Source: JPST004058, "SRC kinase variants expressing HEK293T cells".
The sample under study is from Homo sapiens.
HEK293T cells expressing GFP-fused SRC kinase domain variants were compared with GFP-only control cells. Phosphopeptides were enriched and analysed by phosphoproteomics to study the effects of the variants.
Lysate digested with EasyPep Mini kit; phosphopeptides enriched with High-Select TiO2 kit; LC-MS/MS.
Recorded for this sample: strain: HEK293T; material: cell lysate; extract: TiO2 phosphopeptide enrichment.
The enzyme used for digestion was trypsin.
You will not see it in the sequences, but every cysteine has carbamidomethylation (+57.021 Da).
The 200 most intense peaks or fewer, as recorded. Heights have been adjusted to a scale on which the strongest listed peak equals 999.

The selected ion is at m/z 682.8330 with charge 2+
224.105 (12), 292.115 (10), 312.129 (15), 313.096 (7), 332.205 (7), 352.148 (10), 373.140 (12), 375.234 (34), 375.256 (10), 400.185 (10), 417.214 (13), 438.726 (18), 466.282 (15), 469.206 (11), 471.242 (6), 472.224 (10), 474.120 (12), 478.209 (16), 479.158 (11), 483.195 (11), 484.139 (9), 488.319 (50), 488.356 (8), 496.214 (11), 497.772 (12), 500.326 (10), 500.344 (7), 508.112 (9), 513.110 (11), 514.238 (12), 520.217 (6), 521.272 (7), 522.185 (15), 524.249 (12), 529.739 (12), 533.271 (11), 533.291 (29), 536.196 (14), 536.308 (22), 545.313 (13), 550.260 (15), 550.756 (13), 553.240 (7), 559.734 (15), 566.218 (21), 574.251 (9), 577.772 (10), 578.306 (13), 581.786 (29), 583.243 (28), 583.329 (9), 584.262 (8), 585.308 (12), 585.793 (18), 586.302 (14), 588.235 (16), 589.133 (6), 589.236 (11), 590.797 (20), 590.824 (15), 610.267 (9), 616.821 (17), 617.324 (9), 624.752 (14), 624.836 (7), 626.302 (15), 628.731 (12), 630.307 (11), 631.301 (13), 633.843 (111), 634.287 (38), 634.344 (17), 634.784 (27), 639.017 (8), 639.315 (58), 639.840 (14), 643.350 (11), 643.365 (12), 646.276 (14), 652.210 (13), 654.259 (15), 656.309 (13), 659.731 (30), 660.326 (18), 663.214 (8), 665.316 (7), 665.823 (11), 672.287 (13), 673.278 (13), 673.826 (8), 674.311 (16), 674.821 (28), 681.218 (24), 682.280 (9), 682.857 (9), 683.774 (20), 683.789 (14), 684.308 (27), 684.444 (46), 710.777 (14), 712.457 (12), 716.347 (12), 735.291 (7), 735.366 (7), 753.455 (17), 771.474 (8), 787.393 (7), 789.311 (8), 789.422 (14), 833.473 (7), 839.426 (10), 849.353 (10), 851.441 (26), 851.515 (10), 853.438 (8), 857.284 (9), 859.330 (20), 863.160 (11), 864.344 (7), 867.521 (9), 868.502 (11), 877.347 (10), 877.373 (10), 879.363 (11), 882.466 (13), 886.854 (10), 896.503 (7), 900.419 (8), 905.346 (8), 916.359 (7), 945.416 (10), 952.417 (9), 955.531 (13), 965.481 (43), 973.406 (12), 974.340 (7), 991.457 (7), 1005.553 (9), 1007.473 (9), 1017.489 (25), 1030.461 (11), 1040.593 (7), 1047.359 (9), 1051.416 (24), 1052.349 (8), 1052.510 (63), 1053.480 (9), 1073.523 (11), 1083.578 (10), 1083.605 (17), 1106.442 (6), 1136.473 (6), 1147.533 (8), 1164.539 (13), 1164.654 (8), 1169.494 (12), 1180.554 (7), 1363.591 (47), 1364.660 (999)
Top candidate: SPQSNS[+79.9663]PVLLSR (99%)
Elemental formula: C54H94N17O22P
Cleavages seen: 8 of 11
Protein match: Abasic site processing protein HMCES (HMCES, Q96FZ2)
Species: Homo sapiens
Order not fixed by the main ion series: P7-V8, L10-R12
Fragment annotation:
375.234  y3
400.185  b4
417.214  y7-H2O^2
488.319  y4
496.214  b5-H2O
581.786  y10-H2O^2
583.243  b6-H3PO4
590.797  y10^2
630.307  y11-H2O^2
633.843  parent-H3PO4^2
634.344  parent-H3PO4^2 13C
639.315  y11^2
663.214  b6-H2O
673.826  parent-H2O^2
674.311  parent-NH3^2
681.218  b6
684.444  y6
753.455  y7-H3PO4
849.353  a8
851.441  y7
859.330  b8-H2O
867.521  y8-H3PO4
877.347  b8
965.481  y8
973.406  b9-NH3
1005.553  b10-H3PO4
1052.510  y9
1180.554  y10
1364.660  parent